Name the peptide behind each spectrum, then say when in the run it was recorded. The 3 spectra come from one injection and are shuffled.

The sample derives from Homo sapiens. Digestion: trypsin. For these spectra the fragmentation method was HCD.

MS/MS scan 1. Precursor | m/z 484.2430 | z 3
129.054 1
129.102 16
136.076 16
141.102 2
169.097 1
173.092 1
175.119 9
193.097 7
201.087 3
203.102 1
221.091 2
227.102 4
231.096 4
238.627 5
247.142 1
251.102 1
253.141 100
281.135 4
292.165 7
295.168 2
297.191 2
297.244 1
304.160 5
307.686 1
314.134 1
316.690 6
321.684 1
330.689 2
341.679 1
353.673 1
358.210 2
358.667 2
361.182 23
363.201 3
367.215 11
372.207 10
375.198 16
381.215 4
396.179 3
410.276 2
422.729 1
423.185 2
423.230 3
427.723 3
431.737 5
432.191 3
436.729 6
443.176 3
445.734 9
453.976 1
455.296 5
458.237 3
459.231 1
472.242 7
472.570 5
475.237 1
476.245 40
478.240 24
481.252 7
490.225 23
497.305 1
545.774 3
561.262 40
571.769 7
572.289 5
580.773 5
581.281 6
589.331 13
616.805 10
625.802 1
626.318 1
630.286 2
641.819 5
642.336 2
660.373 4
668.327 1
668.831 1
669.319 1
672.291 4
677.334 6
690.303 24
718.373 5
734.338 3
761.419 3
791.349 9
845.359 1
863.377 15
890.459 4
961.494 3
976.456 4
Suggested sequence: PAKLSYTEAEGER
Chance of being right: 0.99
Marked peaks:
175.119 → y1
304.160 → y2
361.182 → y3
490.225 → y4
561.262 → y5
281.135 → y5^2+
690.303 → y6
791.349 → y7
396.179 → y7^2+
641.819 → y11^2+
677.334 → y12^2+
169.097 → b2
297.191 → b3
410.276 → b4
497.305 → b5
660.373 → b6
330.689 → b6^2+
761.419 → b7
381.215 → b7^2+
890.459 → b8
445.734 → b8^2+
961.494 → b9
481.252 → b9^2+
545.774 → b10^2+
672.291 → y6-H2O
668.327 → y12-H2O^2+
321.684 → b6-H2O^2+
372.207 → b7-H2O^2+
436.729 → b8-H2O^2+
630.286 → b12-NH3^2+
141.102 → a2
478.240 → p-H2O^3+
173.092 → internal EA-CO
201.087 → internal EA
203.102 → internal TE-CO
231.096 → internal TE
251.102 → internal SY
136.076 → immonium Y
668.831 → y12-H2O^2+ isotope
Elution time: 30.9 minutes

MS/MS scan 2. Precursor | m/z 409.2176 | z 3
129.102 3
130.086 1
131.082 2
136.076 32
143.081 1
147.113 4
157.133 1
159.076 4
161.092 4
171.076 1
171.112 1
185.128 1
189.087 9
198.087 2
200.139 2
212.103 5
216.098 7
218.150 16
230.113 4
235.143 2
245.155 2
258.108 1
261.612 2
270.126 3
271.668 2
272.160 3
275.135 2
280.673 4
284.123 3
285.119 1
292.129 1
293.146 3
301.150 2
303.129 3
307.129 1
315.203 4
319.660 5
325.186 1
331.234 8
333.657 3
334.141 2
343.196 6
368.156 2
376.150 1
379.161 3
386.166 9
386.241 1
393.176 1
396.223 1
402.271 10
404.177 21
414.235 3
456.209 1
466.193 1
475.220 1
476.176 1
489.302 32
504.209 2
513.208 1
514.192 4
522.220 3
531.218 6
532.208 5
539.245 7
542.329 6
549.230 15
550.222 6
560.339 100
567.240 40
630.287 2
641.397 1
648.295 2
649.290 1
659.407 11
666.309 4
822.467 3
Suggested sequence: TSSQYVASAIAK
Chance of being right: 0.99
Marked peaks:
147.113 → y1
218.150 → y2
331.234 → y3
402.271 → y4
489.302 → y5
245.155 → y5^2+
560.339 → y6
280.673 → y6^2+
659.407 → y7
822.467 → y8
189.087 → b2
404.177 → b4
567.240 → b5
666.309 → b6
129.102 → y1-H2O
130.086 → y1-NH3
200.139 → y2-H2O
542.329 → y6-H2O
271.668 → y6-H2O^2+
272.160 → y6-NH3^2+
641.397 → y7-H2O
171.076 → b2-H2O
258.108 → b3-H2O
386.166 → b4-H2O
549.230 → b5-H2O
648.295 → b6-H2O
161.092 → a2
539.245 → a5
131.082 → internal AS-CO
157.133 → internal AI-CO
159.076 → internal AS
171.112 → internal VA
185.128 → internal AI
198.087 → internal SQ-H2O
212.103 → internal ASA-H2O
216.098 → internal SQ
230.113 → internal ASA
285.119 → internal SSQ-H2O
292.129 → internal QY
303.129 → internal SSQ
343.196 → internal ASAI
379.161 → internal SQY
466.193 → internal SSQY
136.076 → immonium Y
Elution time: 34.5 minutes

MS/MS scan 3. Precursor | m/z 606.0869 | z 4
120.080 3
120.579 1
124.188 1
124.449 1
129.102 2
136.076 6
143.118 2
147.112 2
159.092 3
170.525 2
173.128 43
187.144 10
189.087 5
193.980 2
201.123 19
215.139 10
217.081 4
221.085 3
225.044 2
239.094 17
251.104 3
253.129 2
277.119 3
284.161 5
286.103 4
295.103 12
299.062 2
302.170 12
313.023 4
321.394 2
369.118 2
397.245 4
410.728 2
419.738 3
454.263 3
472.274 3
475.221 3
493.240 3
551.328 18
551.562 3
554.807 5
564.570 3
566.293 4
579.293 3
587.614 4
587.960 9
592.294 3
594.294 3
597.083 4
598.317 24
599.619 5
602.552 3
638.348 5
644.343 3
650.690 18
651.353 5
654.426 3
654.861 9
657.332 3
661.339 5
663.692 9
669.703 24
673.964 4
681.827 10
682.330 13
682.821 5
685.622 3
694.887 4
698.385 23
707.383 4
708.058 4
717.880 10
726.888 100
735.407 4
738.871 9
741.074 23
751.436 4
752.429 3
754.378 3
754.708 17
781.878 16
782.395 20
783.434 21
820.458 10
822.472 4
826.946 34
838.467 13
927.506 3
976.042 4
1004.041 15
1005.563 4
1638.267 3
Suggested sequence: SLTLGPSLSLGSISGVSVKSEM[Oxidation]KK
Chance of being right: 0.99
Marked peaks:
147.112 → y1
554.807 → y10^2+
598.317 → y11^2+
654.861 → y12^2+
698.385 → y13^2+
726.888 → y14^2+
783.434 → y15^2+
826.946 → y16^2+
650.690 → y19^3+
1004.041 → y20^2+
669.703 → y20^3+
741.074 → y22^3+
201.123 → b2
302.170 → b3
472.274 → b5
129.102 → y1-H2O
694.887 → y14-CH4SO^2+
717.880 → y14-H2O^2+
284.161 → b3-H2O
397.245 → b4-H2O
454.263 → b5-H2O
638.348 → b7-H2O
751.436 → b8-H2O
838.467 → b9-H2O
927.506 → b20-NH3^2+
173.128 → a2
187.144 → internal LT-CO
189.087 → internal SE-CO
215.139 → internal LT
217.081 → internal SE
Elution time: 51.7 minutes